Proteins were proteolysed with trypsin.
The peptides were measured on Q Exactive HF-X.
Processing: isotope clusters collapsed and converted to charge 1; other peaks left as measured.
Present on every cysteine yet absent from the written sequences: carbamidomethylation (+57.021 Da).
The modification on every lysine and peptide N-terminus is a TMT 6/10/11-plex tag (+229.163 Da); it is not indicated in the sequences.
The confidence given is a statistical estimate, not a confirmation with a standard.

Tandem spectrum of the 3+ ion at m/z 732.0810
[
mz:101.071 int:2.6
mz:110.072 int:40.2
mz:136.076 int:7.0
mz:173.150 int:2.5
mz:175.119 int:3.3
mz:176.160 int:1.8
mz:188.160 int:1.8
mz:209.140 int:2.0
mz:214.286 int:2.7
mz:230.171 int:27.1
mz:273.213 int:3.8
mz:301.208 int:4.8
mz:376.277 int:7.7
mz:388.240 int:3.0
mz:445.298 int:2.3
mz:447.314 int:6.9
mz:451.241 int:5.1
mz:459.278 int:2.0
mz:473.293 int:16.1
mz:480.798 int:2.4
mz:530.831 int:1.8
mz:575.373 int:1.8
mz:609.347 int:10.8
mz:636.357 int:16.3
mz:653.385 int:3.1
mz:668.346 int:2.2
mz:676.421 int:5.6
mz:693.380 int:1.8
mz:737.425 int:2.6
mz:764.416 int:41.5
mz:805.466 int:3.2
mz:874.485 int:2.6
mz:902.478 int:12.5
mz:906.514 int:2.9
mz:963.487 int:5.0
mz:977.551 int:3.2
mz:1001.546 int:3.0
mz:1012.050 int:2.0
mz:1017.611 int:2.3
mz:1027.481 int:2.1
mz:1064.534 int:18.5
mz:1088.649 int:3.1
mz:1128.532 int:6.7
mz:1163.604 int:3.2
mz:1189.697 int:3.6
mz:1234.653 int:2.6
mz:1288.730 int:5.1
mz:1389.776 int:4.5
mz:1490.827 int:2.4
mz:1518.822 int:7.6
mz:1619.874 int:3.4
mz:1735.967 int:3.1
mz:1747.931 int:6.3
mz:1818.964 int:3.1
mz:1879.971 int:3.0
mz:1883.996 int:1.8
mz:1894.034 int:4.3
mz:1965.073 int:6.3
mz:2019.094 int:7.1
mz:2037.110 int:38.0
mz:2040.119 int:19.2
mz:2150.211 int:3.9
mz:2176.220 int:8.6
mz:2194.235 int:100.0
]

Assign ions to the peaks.
y1 376.277
y2 447.314
y3 575.373
y4 676.421
y5 805.466
y6 906.514
y7 977.551
y10 1234.653
y13 1735.967
y15 1894.034
b1 301.208
b2 388.240
b3 459.278
b6^2 480.798
b7 1017.611
b8 1088.649
b9^2 609.347
b10 1288.730
b11 1389.776
b12 1518.822
b13 1619.874
b14 1747.931
b15 1818.964
b10-17^2 636.357
a1 273.213
a12 1490.827
prec 2194.235
Q immonium 101.071
cleaved tag 230.171

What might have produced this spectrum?
ASASGKGAEATETQAK [almost certain, 99%]